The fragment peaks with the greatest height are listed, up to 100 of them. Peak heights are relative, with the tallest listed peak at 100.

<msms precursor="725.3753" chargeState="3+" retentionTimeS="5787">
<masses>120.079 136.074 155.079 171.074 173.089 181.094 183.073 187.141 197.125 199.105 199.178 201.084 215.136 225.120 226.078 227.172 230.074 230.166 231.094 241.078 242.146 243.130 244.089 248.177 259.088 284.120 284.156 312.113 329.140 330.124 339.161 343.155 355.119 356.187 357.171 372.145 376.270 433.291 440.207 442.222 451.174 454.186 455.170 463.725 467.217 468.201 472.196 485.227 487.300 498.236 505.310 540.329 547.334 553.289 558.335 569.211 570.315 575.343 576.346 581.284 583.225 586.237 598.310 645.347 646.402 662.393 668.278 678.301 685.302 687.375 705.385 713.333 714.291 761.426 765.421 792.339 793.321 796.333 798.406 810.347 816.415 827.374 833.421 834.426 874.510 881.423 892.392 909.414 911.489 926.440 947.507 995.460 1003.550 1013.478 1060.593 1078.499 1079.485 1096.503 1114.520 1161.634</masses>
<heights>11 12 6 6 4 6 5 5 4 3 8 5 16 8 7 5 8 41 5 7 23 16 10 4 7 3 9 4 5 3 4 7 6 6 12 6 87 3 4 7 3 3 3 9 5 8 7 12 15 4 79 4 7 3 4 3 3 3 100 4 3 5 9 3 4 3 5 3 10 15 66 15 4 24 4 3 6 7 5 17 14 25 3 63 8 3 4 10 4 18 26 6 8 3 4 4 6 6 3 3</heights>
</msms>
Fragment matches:
376.270	y1
505.310	y2
576.346	y3
705.385	y4
834.426	y5
947.507	y6
1060.593	y7
1161.634	y8
242.146	b2
356.187	b3
485.227	b4
598.310	b5
713.333	b6
827.374	b7
926.440	b8
1013.478	b9
1114.520	b10
487.300	y2-H2O
558.335	y3-H2O
687.375	y4-H2O
816.415	y5-H2O
225.120	b2-NH3
339.161	b3-NH3
467.217	b4-H2O
468.201	b4-NH3
581.284	b5-NH3
810.347	b7-NH3
909.414	b8-NH3
995.460	b9-H2O
1096.503	b10-H2O
570.315	a5
173.089	int. EA-CO
183.073	int. EA-H2O
187.141	int. TL-CO
197.125	int. TL-H2O
199.178	int. LL-CO
201.084	int. EA
215.136	int. TL
226.078	int. NE-H2O
227.172	int. LL
230.074	int. DN
231.094	int. EE-CO
241.078	int. EE-H2O
243.130	int. EL
244.089	int. NE
259.088	int. EE
312.113	int. EEA-H2O
329.140	int. DNV
330.124	int. EEA
343.155	int. LDN
357.171	int. NEL
372.145	int. QNE
442.222	int. LDNV
472.196	int. NELD
230.166	whole tag
Leading candidate: LQNELDNVSTLLEEAEK(tmt), 99%
Theoretical neutral mass: 2173.1317 Da
Precursor mass error: -12.7 ppm
Bond coverage: 15 of 16
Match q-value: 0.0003
From protein: Myosin-10 (Myh10, Q61879)
Neutral mass: 2173.104 Da
Stretches of unproven order: L1-Q2

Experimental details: The sample comes from Mus musculus. Conditions of this sample: run type: fraction series; material: striatum; mixed conditions: vehicle + L-dopa and sitagliptin + L-dopa; fraction: fraction 01. Proteins were proteolysed with trypsin. Instrument and fragmentation method: Orbitrap Exploris 240, HCD.